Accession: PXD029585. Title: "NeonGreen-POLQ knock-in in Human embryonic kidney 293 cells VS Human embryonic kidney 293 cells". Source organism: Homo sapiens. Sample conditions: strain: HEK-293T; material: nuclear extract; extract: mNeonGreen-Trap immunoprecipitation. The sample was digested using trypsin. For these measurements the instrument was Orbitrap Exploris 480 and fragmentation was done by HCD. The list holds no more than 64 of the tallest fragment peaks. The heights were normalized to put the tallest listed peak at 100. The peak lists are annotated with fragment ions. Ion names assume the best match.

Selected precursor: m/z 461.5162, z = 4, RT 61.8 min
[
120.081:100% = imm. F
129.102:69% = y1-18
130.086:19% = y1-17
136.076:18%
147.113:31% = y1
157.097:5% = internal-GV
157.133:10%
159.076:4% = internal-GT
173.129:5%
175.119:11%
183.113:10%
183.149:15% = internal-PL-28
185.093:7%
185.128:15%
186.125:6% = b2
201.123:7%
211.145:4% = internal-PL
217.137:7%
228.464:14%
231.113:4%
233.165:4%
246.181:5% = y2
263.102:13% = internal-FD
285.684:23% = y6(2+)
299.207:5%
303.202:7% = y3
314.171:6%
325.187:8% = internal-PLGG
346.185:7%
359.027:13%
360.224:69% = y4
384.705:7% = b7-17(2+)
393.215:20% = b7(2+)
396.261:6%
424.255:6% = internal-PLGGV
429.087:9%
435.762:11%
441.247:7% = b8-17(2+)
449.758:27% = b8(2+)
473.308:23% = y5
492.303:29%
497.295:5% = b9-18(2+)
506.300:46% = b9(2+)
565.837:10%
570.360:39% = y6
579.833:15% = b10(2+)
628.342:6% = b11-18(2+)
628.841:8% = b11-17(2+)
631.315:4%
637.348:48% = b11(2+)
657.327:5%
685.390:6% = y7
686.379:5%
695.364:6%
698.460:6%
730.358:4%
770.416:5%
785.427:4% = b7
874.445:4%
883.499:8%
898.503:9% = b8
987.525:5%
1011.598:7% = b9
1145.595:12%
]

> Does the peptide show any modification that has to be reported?
No reportable modification.

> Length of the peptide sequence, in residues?
The peptide has 17 residues.

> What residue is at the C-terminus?
Lysine (K).

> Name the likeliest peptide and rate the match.
KGTLNRDLLFDPLGGVK
Conf.: 0.99
Also possible: none found

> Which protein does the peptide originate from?
Zinc finger CCCH domain-containing protein 7B (ZC3H7B, Q9UGR2), residues 517 to 533.